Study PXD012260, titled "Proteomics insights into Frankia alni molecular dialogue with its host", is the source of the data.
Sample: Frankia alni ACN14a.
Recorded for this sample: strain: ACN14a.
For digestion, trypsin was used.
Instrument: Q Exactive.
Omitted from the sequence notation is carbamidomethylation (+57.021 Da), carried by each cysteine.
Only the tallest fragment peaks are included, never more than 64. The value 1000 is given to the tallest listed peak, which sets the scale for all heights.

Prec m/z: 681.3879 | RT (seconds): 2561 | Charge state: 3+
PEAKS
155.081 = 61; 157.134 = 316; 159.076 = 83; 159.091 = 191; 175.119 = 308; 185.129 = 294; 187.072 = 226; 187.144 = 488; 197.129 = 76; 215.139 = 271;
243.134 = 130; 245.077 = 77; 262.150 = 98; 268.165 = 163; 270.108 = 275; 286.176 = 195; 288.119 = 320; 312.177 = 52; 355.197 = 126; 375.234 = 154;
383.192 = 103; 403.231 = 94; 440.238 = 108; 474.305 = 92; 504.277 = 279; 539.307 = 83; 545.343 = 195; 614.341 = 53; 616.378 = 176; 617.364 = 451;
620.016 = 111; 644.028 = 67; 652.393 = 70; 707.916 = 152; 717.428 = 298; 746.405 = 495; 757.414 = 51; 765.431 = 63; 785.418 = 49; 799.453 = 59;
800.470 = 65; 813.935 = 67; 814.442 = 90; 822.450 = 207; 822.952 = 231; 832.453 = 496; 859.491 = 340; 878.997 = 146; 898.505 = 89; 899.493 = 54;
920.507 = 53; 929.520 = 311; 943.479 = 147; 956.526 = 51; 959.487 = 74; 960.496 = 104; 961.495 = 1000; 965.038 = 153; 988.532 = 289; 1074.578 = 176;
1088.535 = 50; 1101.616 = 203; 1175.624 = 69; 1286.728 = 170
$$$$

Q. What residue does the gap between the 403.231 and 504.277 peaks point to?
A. A gap of 101.046 fits threonine (T), residue mass 101.048.

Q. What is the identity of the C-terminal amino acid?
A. Arginine, R.

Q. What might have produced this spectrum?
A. LATLNDKGKLEIELTVER
Confidence in the match: almost certain, 99%
Not ruled out: none

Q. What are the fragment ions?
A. 175.119 [y1], 403.231 [y3], 504.277 [y4], 617.364 [y5], 746.405 [y6], 859.491 [y7], 988.532 [y8], 1101.616 [y9], 1286.728 [y11], 707.916 [y12 2+], 765.431 [y13 2+], 822.450 [y14 2+], 878.997 [y15 2+], 929.520 [y16 2+], 620.016 [y16 3+], 965.038 [y17 2+], 185.129 [b2], 286.176 [b3], 813.935 [y14-NH3 2+], 920.507 [y16-H2O 2+], 956.526 [y17-NH3 2+], 268.165 [b3-H2O], 157.134 [a2], 187.144 [int. TL-CO], 197.129 [int. TL-H2O], 215.139 [int. TL], 243.134 [int. LE], 814.442 [y14-NH3 2+ iso1], 822.952 [y14 2+ iso1]
Likely also present: GETIEDTAAVLSR (2+, m/z 681.35): 187.072 [b2], 262.150 [y2], 288.119 [b3], 375.234 [y3], 474.305 [y4], 545.343 [y5], 616.378 [y6], 717.428 [y7], 832.453 [y8], 961.495 [y9], 1074.578 [y10], 1175.624 [y11]